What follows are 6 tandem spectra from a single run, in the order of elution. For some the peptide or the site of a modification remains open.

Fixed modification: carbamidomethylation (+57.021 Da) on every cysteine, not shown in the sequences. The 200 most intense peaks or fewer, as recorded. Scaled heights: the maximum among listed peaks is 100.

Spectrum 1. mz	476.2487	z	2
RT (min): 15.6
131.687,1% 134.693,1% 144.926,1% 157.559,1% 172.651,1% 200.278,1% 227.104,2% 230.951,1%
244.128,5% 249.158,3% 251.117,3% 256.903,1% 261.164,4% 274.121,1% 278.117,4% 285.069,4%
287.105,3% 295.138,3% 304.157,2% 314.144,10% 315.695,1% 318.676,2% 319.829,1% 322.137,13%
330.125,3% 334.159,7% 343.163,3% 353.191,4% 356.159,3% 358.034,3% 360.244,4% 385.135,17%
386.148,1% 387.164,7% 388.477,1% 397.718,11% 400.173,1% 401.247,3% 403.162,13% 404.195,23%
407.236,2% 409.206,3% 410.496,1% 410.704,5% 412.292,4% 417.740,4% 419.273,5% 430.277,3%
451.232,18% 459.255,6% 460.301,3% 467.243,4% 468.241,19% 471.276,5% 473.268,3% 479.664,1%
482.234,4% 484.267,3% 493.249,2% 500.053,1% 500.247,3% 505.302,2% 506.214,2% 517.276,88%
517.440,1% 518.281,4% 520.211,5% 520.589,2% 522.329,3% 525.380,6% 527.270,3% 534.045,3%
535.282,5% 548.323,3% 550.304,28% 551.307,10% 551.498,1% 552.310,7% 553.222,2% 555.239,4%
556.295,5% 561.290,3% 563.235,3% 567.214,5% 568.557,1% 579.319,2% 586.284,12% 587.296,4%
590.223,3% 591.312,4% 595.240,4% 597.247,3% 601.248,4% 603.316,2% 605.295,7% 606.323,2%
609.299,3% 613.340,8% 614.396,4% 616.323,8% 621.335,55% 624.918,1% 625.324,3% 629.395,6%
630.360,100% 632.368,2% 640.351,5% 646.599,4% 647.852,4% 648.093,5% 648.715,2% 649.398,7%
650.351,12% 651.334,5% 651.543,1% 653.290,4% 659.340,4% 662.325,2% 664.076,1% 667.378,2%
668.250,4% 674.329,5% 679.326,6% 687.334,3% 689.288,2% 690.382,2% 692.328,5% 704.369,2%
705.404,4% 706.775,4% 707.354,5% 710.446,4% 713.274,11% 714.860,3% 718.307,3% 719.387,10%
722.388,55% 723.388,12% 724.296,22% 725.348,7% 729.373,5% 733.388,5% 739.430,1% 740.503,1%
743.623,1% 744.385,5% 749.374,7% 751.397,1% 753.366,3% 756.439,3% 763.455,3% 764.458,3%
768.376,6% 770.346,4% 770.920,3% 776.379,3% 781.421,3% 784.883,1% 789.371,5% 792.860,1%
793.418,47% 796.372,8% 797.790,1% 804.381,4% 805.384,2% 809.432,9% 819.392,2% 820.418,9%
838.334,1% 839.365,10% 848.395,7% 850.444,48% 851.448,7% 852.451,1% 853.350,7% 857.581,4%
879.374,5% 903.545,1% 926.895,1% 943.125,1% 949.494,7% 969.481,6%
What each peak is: 404.195: y3 +NDR; 517.276: y4 +L; 630.360: y5 +L; 793.418: y6 +Y; 850.444: y7 +G; 322.137: b3 +TGY; 387.164: y3-NH3; 500.247: y4-NH3; 613.340: y5-NH3; 467.243: prec-H2O++; 343.163: LND internal; 518.281: y4 iso1; 851.448: y7 iso1; 852.451: y7 iso2
Best candidate: TGYLLNDR - 0.90
Explained intensity: 30% | Backbone bonds with an ion: 5 of 7 | Order not fixed by the main ion series: N6-R8
Further peaks fit a co-eluting peptide: DDTAVFER (2+, m/z 476.72): 451.232: y3; 550.304: y4; 621.335: y5; 722.388: y6

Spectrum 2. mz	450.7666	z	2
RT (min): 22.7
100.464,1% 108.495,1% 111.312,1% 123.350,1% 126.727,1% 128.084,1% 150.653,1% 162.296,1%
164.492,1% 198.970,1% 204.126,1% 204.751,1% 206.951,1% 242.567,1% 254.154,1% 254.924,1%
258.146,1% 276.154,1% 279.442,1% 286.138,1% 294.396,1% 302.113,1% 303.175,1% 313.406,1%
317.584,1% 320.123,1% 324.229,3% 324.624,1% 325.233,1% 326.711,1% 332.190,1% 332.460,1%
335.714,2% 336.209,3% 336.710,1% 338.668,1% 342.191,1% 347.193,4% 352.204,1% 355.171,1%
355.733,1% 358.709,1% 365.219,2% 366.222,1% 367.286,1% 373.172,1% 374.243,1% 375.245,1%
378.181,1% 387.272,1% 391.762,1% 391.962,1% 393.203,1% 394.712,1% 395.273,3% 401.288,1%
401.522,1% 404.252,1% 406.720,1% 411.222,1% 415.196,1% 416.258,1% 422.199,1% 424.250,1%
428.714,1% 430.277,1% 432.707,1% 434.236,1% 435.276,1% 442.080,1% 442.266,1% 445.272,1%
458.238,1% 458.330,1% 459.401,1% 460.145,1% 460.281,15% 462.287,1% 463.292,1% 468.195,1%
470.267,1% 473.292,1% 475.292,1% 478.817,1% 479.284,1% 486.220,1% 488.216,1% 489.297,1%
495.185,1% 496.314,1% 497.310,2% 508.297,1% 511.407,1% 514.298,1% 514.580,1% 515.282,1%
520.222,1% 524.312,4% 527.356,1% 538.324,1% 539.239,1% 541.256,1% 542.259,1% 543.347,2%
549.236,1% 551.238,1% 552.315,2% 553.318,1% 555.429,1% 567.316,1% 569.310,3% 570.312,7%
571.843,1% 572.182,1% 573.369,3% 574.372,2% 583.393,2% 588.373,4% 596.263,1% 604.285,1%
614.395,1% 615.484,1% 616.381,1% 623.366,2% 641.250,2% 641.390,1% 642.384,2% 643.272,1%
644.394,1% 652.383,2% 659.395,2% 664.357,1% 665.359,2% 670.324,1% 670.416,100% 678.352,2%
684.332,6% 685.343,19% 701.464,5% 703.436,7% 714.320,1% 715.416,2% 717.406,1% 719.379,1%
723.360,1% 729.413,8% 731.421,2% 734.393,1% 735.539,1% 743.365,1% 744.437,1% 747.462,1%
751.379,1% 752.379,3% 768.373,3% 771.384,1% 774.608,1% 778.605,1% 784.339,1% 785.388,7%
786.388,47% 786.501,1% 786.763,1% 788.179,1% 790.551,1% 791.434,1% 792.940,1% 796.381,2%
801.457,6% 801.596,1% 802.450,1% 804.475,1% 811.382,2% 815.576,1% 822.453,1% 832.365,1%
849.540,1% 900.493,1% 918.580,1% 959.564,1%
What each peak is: 276.154: y2 +EK; 347.193: y3 +A; 460.281: y4 +L; 573.369: y5 +L; 670.416: y6 +P; 335.714: y6++; 801.457: y7 +M; 258.146: y2-H2O; 442.266: y4-H2O; 326.711: y6-H2O++; 324.229: PLL internal; 524.312: PLLAE internal; 325.233: PLL internal iso1; 574.372: y5 iso1
Best candidate: VMPLLAEK - 0.85
Explained intensity: 37% | Backbone bonds with an ion: 6 of 7 | Order not fixed by the main ion series: E7-K8

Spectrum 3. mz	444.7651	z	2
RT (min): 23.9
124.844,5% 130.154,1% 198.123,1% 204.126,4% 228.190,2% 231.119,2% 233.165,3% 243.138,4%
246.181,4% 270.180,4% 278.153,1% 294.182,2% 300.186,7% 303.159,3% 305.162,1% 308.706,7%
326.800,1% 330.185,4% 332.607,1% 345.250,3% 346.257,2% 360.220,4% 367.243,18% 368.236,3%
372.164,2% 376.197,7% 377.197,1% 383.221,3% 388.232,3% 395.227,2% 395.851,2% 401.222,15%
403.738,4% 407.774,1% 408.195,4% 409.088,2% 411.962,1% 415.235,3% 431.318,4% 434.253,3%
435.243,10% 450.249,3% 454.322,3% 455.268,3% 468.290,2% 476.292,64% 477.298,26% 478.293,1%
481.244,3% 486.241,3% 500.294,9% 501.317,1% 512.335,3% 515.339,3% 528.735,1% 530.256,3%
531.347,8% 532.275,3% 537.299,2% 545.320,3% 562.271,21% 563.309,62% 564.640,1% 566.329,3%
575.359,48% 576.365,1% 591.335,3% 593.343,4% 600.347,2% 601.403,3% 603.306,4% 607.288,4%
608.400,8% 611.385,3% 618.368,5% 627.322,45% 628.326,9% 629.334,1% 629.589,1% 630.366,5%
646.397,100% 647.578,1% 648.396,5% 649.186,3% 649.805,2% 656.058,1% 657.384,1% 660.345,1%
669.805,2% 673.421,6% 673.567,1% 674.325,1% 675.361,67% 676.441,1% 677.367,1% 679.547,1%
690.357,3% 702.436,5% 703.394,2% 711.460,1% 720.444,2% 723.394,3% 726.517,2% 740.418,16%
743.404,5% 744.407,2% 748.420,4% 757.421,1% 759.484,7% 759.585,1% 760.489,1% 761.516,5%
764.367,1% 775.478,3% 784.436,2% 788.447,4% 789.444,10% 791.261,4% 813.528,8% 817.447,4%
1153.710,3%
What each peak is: 246.181: y2 +VK; 345.250: y3 +V; 476.292: y4 +M; 575.359: y5 +V; 646.397: y6 +A; 759.484: y7 +L; 243.138: b2 +EL; 395.227: b4-H2O; 330.185: VMV internal; 401.222: AVMV internal; 415.235: LAVM internal; 477.298: y4 iso1; 576.365: y5 iso1; 760.489: y7 iso1
Best candidate: ELAVMVVK - 0.85
Explained intensity: 34% | Backbone bonds with an ion: 6 of 7 | Order not fixed by the main ion series: V7-K8

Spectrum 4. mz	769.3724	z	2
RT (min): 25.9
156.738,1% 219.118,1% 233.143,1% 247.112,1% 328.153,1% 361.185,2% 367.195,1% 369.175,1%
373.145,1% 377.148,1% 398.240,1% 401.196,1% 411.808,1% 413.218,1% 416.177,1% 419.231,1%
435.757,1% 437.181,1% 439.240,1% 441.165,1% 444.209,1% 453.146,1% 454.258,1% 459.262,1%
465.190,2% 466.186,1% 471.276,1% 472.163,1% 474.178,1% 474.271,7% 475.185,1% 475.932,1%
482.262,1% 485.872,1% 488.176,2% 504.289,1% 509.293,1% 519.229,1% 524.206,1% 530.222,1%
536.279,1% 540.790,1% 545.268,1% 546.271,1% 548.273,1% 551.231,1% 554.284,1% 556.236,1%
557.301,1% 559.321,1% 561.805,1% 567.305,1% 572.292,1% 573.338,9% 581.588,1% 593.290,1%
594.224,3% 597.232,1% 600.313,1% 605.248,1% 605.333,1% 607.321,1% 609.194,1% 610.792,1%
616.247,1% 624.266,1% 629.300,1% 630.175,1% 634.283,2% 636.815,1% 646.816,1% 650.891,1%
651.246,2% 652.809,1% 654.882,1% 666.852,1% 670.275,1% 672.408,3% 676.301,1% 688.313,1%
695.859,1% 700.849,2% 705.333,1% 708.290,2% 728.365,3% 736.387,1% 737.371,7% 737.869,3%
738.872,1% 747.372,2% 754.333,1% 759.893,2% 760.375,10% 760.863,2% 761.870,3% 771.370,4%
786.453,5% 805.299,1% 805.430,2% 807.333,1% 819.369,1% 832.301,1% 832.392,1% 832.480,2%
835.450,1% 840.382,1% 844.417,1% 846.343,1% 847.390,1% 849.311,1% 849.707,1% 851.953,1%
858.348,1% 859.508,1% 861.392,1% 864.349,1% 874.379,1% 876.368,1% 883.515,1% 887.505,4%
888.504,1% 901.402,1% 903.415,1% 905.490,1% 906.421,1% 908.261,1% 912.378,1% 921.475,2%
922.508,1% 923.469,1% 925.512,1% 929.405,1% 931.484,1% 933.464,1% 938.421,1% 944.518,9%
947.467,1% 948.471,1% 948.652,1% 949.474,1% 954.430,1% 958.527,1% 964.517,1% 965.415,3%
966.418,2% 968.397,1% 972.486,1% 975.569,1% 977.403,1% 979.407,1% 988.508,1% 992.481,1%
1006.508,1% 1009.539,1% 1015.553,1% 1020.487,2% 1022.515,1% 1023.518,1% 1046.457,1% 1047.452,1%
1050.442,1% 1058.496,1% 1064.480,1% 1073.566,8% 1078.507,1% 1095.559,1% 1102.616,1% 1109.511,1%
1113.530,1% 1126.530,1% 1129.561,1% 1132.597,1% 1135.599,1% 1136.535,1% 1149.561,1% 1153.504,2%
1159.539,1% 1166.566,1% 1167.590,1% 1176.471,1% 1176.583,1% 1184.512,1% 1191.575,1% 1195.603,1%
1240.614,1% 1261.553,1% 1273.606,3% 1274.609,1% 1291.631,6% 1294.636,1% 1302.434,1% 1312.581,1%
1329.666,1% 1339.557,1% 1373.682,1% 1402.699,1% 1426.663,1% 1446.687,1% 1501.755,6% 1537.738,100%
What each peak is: nothing assigned
Best candidate: none found

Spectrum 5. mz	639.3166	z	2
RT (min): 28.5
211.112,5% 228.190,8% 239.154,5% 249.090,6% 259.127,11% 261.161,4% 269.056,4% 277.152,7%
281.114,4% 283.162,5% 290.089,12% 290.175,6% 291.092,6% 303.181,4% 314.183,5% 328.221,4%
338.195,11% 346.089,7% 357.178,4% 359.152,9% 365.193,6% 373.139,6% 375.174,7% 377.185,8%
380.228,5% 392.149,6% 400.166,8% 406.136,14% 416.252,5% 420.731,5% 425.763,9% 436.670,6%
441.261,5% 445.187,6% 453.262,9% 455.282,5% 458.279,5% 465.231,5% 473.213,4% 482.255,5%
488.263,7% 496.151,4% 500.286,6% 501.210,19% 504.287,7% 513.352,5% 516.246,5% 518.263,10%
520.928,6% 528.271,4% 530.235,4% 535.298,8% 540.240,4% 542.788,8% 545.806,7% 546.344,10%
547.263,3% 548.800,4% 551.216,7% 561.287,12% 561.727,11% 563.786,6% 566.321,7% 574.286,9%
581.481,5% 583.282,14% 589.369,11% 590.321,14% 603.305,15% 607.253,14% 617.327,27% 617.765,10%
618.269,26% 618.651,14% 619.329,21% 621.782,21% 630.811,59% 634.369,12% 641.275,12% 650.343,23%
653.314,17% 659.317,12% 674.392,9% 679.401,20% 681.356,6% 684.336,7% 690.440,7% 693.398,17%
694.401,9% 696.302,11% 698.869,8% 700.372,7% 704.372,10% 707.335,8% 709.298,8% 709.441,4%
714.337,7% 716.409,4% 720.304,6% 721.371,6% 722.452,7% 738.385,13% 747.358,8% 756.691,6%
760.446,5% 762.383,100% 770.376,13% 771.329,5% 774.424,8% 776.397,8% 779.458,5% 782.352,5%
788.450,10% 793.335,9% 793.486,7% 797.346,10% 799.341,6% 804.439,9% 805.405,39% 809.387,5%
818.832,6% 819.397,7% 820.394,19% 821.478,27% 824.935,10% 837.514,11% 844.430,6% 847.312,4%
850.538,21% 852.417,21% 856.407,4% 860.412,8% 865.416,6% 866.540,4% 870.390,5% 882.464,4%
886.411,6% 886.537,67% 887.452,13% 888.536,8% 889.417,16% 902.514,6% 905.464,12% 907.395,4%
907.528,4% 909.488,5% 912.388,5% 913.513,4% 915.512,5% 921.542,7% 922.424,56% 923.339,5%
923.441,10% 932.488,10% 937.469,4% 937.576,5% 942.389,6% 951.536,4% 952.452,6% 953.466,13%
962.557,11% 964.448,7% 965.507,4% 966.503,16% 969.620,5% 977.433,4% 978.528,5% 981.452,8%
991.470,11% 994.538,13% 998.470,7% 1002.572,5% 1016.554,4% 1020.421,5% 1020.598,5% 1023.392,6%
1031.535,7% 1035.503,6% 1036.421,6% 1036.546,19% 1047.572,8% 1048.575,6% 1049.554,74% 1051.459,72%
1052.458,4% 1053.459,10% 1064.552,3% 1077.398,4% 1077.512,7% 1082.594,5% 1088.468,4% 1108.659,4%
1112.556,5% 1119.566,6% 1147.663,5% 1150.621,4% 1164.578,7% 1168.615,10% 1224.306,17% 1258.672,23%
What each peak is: 518.263: y4; 762.383: y6 +PF; 922.424: y7 +C; 1051.459: y8 +E; 516.246: b4; 889.417: b7 +PFE; 328.221: a3; 630.811: prec-NH3++; 1052.458: y8 iso1
Best candidate: LLECPFEVDR - 0.80

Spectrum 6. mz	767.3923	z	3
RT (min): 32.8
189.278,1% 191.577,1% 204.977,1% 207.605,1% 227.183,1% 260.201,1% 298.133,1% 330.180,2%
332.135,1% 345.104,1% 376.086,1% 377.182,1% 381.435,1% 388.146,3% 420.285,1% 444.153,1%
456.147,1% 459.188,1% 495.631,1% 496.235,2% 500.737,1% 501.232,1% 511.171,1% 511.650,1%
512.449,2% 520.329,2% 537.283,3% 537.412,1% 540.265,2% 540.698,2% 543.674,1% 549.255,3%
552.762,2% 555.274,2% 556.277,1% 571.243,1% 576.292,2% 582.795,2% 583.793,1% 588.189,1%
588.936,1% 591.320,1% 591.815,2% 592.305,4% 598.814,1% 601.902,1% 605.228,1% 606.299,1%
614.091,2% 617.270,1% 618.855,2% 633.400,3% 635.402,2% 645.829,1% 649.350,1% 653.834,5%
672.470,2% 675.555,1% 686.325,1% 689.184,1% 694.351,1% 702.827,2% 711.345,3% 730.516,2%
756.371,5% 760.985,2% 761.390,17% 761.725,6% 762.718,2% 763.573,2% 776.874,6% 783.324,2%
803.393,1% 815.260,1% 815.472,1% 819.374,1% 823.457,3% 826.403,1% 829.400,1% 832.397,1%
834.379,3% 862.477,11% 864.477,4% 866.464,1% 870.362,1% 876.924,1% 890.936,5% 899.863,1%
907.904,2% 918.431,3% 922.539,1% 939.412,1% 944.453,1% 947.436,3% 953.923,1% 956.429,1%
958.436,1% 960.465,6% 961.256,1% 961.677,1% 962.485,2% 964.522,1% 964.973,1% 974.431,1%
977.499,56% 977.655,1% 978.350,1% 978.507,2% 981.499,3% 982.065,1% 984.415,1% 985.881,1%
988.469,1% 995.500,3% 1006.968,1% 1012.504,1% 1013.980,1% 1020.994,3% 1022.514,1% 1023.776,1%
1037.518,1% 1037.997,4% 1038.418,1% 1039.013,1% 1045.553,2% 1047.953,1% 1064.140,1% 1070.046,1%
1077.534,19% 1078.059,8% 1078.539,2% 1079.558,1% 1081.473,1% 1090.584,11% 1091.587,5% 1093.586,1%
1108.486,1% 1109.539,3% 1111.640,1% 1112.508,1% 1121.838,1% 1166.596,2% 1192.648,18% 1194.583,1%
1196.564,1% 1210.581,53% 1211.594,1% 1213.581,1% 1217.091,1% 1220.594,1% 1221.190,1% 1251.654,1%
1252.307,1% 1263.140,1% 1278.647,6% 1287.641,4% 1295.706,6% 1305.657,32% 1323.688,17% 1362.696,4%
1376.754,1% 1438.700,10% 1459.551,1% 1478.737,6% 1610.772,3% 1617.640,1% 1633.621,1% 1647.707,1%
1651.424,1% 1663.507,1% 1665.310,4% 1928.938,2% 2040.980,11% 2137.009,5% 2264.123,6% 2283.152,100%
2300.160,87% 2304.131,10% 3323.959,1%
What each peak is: nothing assigned
Best candidate: no reliable match

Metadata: The sample was taken from Phytophthora nicotianae. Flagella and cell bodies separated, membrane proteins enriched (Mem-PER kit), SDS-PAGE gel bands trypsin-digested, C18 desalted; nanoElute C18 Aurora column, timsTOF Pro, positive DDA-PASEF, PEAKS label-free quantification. Digest: trypsin. The measurements were made on timsTOF Pro.